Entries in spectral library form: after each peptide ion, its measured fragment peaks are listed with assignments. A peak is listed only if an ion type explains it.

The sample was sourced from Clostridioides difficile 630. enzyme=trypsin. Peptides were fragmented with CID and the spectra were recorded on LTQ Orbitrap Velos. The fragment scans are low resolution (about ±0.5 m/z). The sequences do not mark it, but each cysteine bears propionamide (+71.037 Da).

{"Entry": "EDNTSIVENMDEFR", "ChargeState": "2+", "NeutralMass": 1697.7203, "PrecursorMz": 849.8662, "peak_list": {"322.23": [0.05, "y2"],"442.09": [0.10, "b4-H2O"],"451.27": [0.05, "y3"],"511.24": [0.06, "y8-H2O^2"],"566.25": [0.11, "y4"],"642.30": [0.19, "b6-H2O"],"660.29": [0.08, "b6"],"697.33": [0.10, "y5"],"741.32": [0.12, "b7-H2O"],"759.44": [0.07, "b7"],"785.44": [0.09, "y13^2"],"811.35": [0.31, "y6"],"812.35": [0.06, "y6+i"],"940.36": [0.64, "y7"],"941.46": [0.08, "y7+i"],"1022.54": [0.05, "y8-NH3"],"1039.47": [1.00, "y8"],"1040.44": [0.16, "y8+i"],"1152.57": [0.23, "y9"],"1239.61": [0.18, "y10"],"1340.63": [0.05, "y11"],"1377.49": [0.06, "b12"]}}
ID confidence: high

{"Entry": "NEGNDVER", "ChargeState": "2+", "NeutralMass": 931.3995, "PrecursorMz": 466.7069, "peak_list": {"175.16": [0.06, "y1"],"216.13": [0.10, "a2"],"226.11": [0.16, "b2-H2O"],"244.15": [0.21, "b2"],"301.17": [0.03, "b3"],"304.22": [0.10, "y2"],"403.33": [0.07, "y3"],"409.70": [0.05, "y7^2"],"415.29": [0.04, "b4"],"457.46": [0.53, "p-H2O^2"],"518.36": [0.08, "y4"],"612.33": [0.04, "b6-NH3"],"629.44": [0.04, "b6"],"632.43": [0.08, "y5"],"689.42": [1.00, "y6"],"690.40": [0.22, "y6+i"],"741.38": [0.03, "b7-NH3"],"758.36": [0.04, "b7"]}}
ID confidence: high